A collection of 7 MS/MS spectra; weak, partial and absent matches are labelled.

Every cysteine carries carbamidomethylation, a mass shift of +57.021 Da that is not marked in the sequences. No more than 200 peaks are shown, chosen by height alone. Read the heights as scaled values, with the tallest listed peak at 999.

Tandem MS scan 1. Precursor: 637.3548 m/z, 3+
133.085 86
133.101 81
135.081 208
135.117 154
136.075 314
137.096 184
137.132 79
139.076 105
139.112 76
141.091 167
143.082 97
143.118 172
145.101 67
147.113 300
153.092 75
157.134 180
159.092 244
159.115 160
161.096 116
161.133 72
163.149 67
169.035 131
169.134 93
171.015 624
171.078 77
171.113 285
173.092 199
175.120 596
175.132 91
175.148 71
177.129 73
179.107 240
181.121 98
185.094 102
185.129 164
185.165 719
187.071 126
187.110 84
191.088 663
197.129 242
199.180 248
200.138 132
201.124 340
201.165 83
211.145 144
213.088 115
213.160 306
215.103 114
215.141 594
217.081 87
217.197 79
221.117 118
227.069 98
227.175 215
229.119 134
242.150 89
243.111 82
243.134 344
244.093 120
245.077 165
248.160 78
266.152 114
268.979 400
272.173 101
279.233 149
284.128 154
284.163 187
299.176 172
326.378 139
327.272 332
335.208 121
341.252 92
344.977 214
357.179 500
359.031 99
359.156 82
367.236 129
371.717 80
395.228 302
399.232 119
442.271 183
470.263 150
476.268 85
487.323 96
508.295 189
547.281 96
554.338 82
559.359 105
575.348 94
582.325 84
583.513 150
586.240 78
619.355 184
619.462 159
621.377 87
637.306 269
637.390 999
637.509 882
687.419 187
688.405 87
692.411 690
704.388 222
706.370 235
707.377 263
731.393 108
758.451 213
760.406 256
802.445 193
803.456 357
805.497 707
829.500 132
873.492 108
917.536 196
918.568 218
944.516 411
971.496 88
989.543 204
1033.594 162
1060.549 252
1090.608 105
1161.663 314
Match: no reliable match

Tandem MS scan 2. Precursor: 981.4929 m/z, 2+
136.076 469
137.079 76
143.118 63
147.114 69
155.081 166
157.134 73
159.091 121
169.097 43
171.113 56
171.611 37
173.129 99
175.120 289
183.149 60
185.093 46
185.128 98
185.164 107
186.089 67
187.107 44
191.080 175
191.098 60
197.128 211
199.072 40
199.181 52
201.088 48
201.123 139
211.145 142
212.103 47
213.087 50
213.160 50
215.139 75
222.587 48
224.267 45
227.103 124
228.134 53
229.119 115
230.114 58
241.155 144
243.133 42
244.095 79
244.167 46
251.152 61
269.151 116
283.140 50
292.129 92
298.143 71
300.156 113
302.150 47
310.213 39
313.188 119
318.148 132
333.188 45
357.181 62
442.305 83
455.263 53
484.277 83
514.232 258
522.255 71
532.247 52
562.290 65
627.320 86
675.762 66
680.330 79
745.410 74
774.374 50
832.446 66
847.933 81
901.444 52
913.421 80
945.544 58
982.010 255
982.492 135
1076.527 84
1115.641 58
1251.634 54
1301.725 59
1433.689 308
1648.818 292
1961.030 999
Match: none found

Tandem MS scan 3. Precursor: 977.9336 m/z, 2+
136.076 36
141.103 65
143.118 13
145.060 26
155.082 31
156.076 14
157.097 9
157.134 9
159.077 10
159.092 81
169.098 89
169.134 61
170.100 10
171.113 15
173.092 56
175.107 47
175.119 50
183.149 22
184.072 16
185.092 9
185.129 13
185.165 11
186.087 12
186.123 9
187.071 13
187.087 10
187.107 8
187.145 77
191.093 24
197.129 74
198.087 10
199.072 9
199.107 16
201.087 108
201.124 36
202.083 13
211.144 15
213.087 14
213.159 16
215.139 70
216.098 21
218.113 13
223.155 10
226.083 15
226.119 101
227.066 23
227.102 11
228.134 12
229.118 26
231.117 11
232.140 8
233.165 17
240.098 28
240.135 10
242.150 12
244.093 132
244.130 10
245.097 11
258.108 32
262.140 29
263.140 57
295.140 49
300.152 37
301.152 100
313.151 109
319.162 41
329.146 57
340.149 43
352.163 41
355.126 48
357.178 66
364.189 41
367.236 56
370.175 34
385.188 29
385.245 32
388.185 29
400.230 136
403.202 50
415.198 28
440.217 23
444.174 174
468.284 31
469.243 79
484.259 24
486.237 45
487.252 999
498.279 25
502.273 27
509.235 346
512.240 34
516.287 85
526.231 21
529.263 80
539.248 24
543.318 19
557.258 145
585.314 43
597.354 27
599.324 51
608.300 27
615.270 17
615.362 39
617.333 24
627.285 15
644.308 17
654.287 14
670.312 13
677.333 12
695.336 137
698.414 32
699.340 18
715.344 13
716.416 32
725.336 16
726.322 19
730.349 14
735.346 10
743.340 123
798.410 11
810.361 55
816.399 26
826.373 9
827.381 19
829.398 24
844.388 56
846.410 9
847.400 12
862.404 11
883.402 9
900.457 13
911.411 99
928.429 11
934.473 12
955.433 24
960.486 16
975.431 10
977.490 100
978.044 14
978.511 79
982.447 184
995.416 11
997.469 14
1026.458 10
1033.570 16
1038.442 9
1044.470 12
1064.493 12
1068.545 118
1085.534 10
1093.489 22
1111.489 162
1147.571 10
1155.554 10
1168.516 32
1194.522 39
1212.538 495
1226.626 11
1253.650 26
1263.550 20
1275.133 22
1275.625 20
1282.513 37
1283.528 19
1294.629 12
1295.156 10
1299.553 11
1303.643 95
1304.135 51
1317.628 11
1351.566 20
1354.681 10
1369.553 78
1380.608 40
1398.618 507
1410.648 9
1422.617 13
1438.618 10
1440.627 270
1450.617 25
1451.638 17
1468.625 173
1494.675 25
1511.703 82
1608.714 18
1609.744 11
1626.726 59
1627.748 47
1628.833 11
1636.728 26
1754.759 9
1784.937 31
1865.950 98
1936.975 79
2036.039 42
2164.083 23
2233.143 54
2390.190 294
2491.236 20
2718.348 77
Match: unassigned

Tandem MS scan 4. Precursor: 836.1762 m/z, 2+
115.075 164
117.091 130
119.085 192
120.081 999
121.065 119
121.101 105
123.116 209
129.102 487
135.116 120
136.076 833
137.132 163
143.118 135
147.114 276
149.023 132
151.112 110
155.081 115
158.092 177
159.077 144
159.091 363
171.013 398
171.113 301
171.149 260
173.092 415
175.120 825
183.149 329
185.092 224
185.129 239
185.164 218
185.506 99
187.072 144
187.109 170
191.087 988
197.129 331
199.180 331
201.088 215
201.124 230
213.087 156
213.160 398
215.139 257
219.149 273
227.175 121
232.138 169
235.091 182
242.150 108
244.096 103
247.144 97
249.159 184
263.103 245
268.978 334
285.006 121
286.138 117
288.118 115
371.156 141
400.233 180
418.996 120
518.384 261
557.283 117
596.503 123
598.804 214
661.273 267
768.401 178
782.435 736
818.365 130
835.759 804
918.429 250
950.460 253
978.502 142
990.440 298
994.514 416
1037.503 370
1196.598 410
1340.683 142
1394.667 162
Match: unassigned

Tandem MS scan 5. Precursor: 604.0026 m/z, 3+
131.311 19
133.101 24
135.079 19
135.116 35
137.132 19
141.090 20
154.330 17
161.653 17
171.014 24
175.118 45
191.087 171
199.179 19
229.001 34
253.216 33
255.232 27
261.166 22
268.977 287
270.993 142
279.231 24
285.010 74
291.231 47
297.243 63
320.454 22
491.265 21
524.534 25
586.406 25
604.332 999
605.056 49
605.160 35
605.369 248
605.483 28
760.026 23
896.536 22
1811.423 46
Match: unknown

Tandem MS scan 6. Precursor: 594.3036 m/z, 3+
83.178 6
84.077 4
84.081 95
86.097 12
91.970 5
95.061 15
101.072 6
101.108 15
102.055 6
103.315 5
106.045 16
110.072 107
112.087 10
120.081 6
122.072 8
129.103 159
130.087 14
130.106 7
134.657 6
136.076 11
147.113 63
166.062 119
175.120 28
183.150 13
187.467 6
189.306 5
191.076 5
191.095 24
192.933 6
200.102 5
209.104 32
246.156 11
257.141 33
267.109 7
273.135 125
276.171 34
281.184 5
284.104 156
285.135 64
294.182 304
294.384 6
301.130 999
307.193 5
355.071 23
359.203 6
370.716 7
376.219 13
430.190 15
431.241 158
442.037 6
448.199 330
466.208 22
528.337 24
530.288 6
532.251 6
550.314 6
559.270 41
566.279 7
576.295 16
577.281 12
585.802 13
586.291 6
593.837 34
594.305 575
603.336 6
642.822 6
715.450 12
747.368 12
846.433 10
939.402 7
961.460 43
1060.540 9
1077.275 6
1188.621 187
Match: no reliable match

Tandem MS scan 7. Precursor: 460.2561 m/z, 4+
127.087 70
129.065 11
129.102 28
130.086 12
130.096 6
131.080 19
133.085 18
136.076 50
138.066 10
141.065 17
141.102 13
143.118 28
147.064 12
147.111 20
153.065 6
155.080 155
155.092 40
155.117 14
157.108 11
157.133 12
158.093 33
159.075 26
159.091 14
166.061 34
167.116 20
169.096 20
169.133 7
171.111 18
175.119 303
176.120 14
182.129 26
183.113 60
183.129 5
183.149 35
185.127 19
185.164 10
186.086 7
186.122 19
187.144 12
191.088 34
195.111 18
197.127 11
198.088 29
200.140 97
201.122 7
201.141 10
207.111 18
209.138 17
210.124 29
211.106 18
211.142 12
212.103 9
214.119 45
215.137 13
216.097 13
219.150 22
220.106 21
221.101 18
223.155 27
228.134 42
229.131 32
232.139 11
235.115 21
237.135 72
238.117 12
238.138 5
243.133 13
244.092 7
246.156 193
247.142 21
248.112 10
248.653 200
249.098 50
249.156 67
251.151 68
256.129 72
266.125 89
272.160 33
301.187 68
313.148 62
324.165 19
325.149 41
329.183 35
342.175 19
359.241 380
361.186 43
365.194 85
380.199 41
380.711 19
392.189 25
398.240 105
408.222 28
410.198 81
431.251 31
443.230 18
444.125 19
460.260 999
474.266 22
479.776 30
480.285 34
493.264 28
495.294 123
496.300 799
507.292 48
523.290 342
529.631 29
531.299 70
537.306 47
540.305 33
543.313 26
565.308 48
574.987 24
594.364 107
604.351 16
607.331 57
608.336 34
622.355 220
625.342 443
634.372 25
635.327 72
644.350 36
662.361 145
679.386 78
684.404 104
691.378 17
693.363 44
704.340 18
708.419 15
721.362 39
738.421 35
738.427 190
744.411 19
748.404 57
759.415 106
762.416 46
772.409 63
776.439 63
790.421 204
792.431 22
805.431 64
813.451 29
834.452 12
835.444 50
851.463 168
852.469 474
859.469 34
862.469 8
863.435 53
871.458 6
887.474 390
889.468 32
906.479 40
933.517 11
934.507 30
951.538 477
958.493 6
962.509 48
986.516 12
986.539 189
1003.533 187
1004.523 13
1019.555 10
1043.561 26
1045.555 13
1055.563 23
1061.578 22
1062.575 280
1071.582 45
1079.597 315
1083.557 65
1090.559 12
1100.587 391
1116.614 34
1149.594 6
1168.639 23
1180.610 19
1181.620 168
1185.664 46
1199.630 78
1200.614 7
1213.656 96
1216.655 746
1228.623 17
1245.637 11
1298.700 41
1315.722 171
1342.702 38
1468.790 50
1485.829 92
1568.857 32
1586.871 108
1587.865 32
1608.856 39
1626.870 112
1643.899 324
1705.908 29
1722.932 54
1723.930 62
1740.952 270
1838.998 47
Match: unidentified

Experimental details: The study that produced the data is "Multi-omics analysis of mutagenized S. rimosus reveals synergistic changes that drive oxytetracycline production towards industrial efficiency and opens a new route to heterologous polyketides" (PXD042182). The analysed material came from Streptomyces rimosus subsp. rimosus. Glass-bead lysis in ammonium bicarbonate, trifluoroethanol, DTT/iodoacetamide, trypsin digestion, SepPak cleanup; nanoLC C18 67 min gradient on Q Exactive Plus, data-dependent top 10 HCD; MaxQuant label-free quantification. The peptides come from proteins digested with trypsin. Multiply charged fragments may be listed at their singly charged m/z, since the data were charge-deconvoluted.